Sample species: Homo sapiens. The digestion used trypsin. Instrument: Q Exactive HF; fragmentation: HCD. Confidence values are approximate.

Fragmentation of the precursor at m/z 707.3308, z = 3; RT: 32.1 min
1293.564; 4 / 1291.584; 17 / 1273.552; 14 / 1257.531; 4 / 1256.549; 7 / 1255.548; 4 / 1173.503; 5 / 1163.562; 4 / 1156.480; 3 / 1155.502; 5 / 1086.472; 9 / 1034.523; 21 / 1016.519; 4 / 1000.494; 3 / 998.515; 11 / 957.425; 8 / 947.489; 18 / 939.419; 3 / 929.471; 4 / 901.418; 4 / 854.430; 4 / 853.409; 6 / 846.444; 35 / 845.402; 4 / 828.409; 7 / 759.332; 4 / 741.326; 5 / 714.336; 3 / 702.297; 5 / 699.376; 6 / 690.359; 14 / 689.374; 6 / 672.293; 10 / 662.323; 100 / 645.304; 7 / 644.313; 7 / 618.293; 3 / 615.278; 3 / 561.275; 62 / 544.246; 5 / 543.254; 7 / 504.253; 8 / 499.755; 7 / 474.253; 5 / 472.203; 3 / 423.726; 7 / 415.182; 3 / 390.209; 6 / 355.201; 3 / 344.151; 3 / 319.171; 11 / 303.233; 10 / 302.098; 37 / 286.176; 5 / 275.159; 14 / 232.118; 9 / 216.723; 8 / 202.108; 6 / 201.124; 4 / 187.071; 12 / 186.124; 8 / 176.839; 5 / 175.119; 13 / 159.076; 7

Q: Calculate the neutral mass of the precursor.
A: First m/z − 1.00728, then × 3: 2118.971 Da.

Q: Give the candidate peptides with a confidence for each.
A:
- ADDLGKGGNEESTK[Propionyl]TGNAGSR (0.90)

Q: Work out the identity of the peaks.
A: 159.076: a2, 175.119: y1, 186.124: int GK, 187.071: b2, 286.176: int TK[Propionyl], 302.098: b3, 319.171: y3, 390.209: y4, 415.182: b4, 423.726: y8 2+, 472.203: b5, 474.253: y9 2+, 504.253: y5, 544.246: y6-NH3, 561.275: y6, 644.313: y7-H2O, 662.323: y7, 714.336: b8, 846.444: y8, 853.409: y17 2+, 901.418: b18 2+, 929.471: y9-H2O, 939.419: b10-H2O, 947.489: y9, 957.425: b10, 1016.519: y10-H2O, 1034.523: y10, 1086.472: b11, 1155.502: b12-H2O, 1156.480: b12-NH3, 1163.562: y11, 1173.503: b12, 1256.549: b13-H2O, 1257.531: b13-NH3

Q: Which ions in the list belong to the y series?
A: y1, y3, y4, y5, y6, y7, y8, y9, y10, y11 and y17.

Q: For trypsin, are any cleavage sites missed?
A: Missed cleavages: 1; C-terminal to K6.